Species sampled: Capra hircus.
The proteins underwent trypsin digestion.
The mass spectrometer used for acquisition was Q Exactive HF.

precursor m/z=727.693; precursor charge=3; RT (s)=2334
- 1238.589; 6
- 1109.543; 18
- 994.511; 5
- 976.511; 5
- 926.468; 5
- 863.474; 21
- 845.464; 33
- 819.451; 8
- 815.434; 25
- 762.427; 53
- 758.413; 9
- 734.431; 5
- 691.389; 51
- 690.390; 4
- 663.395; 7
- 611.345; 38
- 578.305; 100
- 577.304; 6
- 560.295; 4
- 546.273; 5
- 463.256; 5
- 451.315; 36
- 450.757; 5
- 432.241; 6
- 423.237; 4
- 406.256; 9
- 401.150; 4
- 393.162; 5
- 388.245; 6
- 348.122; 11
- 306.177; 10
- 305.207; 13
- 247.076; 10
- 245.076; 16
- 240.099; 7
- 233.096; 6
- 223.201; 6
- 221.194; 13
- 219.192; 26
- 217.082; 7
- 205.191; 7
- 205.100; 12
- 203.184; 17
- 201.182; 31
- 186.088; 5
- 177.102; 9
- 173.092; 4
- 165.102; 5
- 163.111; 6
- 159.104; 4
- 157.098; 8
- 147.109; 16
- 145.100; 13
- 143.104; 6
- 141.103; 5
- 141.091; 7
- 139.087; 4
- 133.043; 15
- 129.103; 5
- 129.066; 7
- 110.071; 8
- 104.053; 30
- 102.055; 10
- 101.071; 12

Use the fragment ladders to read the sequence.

With m/z 727.693 and charge 3+, the precursor has a neutral mass of 2180.057 Da.

y ions: C-terminus first, starting mass water plus a proton (19.018):
y1 451.315: +432.297 = K(+304.21)
y2 611.345: +160.030 = C(+57.02)
y3 758.413: +147.068 = F
y4 815.434: +57.021 = G
Difference between MH+ and the last y ion: 1365.63 = residues left unassigned

The b series is read from the N-terminus and starts from a proton (1.007):
b1 406.256: +405.249 = T with the terminal +304.21
b3 578.305: +172.049 = tentatively D + G, order unknown
b4 691.389: +113.084 = L/I
b5 762.427: +71.038 = A
b6 863.474: +101.047 = T
b7 994.511: +131.037 = M
b8 1109.543: +115.032 = D
b9 1238.589: +129.046 = E

Given the precursor mass, the b ion at 1238.589 and the y ion at 815.434 break bonds that are 128.05 apart: Q

Reading, N- to C-terminus: [+304.2054]-T<172.049>LATMDEQGFC[+57.0215]K[+304.2054] (unresolved stretches are given as masses). Each L may be isoleucine.

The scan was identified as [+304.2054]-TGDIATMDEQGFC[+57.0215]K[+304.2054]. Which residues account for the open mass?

GD accounts for the 172.049 gap (calc. 172.048).
The whole peptide comes to 2180.070 Da, against 2180.057 measured.

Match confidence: 99%
Fragment annotation:
immonium Q: 101.071
immonium E: 102.055
immonium M: 104.053
immonium C(cam): 133.043
int. AT: 173.092
int. QG: 186.088
int. TM-28: 205.100
int. DE-28: 217.082
int. TM: 233.096
int. DE: 245.076
int. MD: 247.076
y2^2: 306.177
int. TMD: 348.122
b1: 406.256
y1: 451.315
b3-18: 560.295
b3: 578.305
y2: 611.345
a4: 663.395
b4: 691.389
a5: 734.431
y3: 758.413
b5: 762.427
y4: 815.434
b6-18: 845.464
b6: 863.474
y5-17: 926.468
b7-18: 976.511
b7: 994.511
b8: 1109.543
b9: 1238.589